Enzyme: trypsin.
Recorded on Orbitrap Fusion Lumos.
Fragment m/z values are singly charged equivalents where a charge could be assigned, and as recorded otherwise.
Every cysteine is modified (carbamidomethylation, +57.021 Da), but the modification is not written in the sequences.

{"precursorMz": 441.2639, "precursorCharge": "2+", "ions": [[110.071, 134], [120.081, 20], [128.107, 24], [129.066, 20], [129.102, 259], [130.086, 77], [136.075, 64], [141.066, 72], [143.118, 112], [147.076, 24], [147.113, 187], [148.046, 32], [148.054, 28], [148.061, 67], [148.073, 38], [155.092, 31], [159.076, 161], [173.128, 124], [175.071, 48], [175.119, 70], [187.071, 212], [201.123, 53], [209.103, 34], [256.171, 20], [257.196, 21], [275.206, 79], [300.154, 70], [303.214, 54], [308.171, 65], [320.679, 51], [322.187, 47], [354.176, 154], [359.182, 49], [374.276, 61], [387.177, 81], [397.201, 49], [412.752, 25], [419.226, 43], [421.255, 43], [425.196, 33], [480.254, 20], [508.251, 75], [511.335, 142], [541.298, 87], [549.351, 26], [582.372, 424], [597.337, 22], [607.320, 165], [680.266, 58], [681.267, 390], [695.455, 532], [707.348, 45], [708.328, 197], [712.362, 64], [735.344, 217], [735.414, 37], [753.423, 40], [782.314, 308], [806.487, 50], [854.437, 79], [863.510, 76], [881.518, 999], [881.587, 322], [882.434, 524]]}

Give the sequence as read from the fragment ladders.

Since the precursor at m/z 441.2639 has charge 2+, its neutral mass is 880.513 Da.

Series: y; read from: C-terminus; start: water plus a proton (19.018):
y1 147.113: +128.095 = K
y2 275.206: +128.093 = K
y3 374.276: +99.070 = V
y4 511.335: +137.059 = H
y5 582.372: +71.037 = A
y6 695.455: +113.083 = L/I
Last y ion to whole peptide (MH+): 186.07 = a gap that may be W, or A + D, or E + G (this step gives no order)

b ladder, starting at 1.007 for a proton, read from the N-terminus:
b ion 187.071: +186.064 = a gap that may be W, or A + D, or E + G (this step gives no order)
b ion 300.154: +113.083 = L/I
b ion 508.251: +208.097 = a gap that may be A + H (this step gives no order)
b ion 607.320: +99.069 = V
b ion 735.414: +128.094 = K
MH+ less water exceeds the last b ion by 128.10, corresponding to K

From these steps alone: [gap 186.064]LAHVKK. I and L are not distinguished.

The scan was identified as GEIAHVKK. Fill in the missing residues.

186.064: GE, 186.064 by calculation
Calculated mass 880.513 Da; observed 880.513 Da.

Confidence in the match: very strong, 99%
Identified fragments: 147.11 (y(1)) | 275.21 (y(2)) | 374.28 (y(3)) | 511.34 (y(4)) | 256.17 (y(4)++) | 582.37 (y(5)) | 695.46 (y(6)) | 412.75 (y(7)++) | 187.07 (b(2)) | 300.15 (b(3)) | 508.25 (b(5)) | 607.32 (b(6)) | 735.41 (b(7)) | 129.10 (y(1)-H2O) | 130.09 (y(1)-NH3) | 257.20 (y(2)-H2O) | 806.49 (y(7)-H2O) | 159.08 (a(2)) | 480.25 (a(5)) | 881.52 (parent) | 308.17 (int(AHV)) | 322.19 (int(IAH)) | 421.26 (int(IAHV)) | 110.07 (imm(H))